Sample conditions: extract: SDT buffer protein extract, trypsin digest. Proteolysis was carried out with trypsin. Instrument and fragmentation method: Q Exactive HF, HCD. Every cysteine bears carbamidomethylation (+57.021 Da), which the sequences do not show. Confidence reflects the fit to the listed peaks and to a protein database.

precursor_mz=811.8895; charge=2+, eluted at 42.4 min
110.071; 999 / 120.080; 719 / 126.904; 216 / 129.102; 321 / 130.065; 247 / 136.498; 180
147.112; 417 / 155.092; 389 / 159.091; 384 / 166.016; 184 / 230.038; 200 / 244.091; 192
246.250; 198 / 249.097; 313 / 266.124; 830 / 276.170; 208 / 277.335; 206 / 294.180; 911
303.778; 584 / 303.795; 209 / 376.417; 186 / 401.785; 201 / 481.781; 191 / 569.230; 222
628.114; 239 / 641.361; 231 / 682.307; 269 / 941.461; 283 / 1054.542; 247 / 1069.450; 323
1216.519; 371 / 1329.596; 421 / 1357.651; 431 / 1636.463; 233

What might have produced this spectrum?
HQDTSIQGDSFIFK
Certainty: 0.99

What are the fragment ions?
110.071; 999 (Imm-H) / 120.080; 719 (Imm-F) / 126.904; 216 (none) / 129.102; 321 (y(1)-H2O) / 130.065; 247 (none) / 136.498; 180 (none)
147.112; 417 (y(1)) / 155.092; 389 (none) / 159.091; 384 (none) / 166.016; 184 (none) / 230.038; 200 (none) / 244.091; 192 (int QD)
246.250; 198 (none) / 249.097; 313 (b(2)-NH3) / 266.124; 830 (b(2)) / 276.170; 208 (y(2)-H2O) / 277.335; 206 (none) / 294.180; 911 (y(2))
303.778; 584 (none) / 303.795; 209 (none) / 376.417; 186 (none) / 401.785; 201 (none) / 481.781; 191 (none) / 569.230; 222 (b(5))
628.114; 239 (none) / 641.361; 231 (y(5)) / 682.307; 269 (b(6)) / 941.461; 283 (y(8)) / 1054.542; 247 (y(9)) / 1069.450; 323 (b(10))
1216.519; 371 (b(11)) / 1329.596; 421 (b(12)) / 1357.651; 431 (y(12)) / 1636.463; 233 (none)

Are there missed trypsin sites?
It has none.

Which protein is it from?
GFP-like non-fluorescent chromoprotein FP595 (LOC116302120, A0A6P8ILA5, Actinia tenebrosa), residues 105 to 118 (other genes whose proteins hold it: 4).